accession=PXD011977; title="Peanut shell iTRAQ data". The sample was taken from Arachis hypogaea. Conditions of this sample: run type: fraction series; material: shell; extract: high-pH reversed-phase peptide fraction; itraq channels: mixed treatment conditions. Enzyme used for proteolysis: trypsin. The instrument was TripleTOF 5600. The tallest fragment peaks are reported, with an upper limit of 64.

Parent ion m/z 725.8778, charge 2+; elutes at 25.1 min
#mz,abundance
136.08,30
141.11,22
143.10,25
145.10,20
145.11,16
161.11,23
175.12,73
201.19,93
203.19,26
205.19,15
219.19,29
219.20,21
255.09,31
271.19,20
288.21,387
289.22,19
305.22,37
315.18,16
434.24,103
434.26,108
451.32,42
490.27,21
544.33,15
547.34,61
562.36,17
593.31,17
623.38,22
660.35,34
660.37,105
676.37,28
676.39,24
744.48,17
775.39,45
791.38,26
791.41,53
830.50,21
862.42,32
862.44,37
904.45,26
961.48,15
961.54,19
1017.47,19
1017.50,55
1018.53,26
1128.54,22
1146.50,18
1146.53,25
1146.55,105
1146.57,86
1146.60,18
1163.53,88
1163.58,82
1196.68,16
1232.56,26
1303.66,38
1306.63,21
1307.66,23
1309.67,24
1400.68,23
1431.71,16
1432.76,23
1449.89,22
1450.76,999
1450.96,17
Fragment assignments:
ion	m/z
y2	288.21
b1	434.26
y6	660.37
b8	1163.58
b2	547.34
y9	1017.50
b4	791.41
y7	775.39
whole tag	305.22
b5	862.44
y8	904.45
b3	676.39
y4	490.27
Rank 1: (itraq8)-EIEDAVSDLR
Match confidence: 0.99
Alternatives: -
Molecular formula: C54[13C]7H103N16[15N]O23 | Precursor mass error: -14.3 ppm | Bond coverage: 7 of 9 | Neutral mass: 1449.741 Da